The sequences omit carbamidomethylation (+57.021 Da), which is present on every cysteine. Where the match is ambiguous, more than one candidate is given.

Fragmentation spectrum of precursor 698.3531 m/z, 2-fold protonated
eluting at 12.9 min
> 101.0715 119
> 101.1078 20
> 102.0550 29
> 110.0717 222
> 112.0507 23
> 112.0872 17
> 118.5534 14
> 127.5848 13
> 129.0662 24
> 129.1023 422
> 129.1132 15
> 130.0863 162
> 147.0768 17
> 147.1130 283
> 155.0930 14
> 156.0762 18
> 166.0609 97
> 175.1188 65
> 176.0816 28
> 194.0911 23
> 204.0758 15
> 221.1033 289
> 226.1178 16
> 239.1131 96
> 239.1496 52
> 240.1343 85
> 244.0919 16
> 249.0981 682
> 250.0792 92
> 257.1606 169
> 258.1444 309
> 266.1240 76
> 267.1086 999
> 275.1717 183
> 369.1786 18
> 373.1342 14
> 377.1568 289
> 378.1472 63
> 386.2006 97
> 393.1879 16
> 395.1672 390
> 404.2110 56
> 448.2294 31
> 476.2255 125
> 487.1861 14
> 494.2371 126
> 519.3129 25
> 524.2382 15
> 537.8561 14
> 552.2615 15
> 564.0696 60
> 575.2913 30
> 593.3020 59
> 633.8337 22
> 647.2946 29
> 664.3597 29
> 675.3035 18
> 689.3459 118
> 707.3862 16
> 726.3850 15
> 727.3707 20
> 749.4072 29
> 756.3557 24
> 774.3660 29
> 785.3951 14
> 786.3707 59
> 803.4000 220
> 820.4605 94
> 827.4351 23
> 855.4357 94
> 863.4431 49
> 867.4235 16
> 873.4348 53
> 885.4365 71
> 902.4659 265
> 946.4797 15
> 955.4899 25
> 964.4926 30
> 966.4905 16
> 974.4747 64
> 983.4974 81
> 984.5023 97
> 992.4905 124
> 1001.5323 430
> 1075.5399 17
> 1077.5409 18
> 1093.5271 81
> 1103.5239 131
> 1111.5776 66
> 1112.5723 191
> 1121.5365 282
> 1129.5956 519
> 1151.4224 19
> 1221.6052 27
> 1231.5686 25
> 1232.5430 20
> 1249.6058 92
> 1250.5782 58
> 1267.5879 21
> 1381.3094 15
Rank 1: EHQVVRNEEQK
Est. probability: 99%
Molecular formula: C57H94N20O21
Monoisotopic mass: 1394.6902 Da
Backbone bonds with an ion: 10 of 10
Protein: Pinin (PNN, Q9H307)
Species: Homo sapiens
Neutral mass: 1394.692 Da
Order not shown by the fragments: none
Marked peaks:
267.1086 → b2
249.0981 → b2-H2O
1129.5956 → y9
1001.5323 → y8
129.1023 → y1-H2O
395.1672 → b3
258.1444 → y2-NH3
377.1568 → b3-H2O
147.1130 → y1
1121.5365 → b9
902.4659 → y7
110.0717 → immonium H
803.4000 → y6
1112.5723 → y9-NH3
275.1717 → y2
257.1606 → y2-H2O
130.0863 → y1-NH3
1103.5239 → b9-H2O
494.2371 → b4
476.2255 → b4-H2O
992.4905 → b8
101.0715 → immonium Q
689.3459 → prec-H2O^2
386.2006 → y3-H2O
984.5023 → y8-NH3
239.1131 → a2
1249.6058 → b10
266.1240 → internal-HQ
885.4365 → y7-NH3
1111.5776 → y9-H2O
974.4747 → b8-H2O
378.1472 → b3-NH3
786.3707 → y6-NH3
593.3020 → b5
404.2110 → y3
863.4431 → b7
964.4926 → a8
575.2913 → b5-H2O
749.4072 → b6
647.2946 → y5
102.0550 → a1
1231.5686 → b10-H2O
633.8337 → y10^2
1232.5430 → b10-NH3
101.1078 → immonium K
112.0872 → immonium R-NH3
244.0919 → internal-NE
129.1132 → immonium R
552.2615 → b9-H2O^2
785.3951 → y6-H2O
373.1342 → internal-NEE

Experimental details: The origin of the sample is Homo sapiens. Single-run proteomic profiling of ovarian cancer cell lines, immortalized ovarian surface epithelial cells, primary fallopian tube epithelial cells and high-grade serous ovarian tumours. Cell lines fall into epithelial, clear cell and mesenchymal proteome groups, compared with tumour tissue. Conditions of this sample: material: cell line; strain: OVSAHO. Proteins were subjected to digestion with trypsin. Fragmentation used: HCD.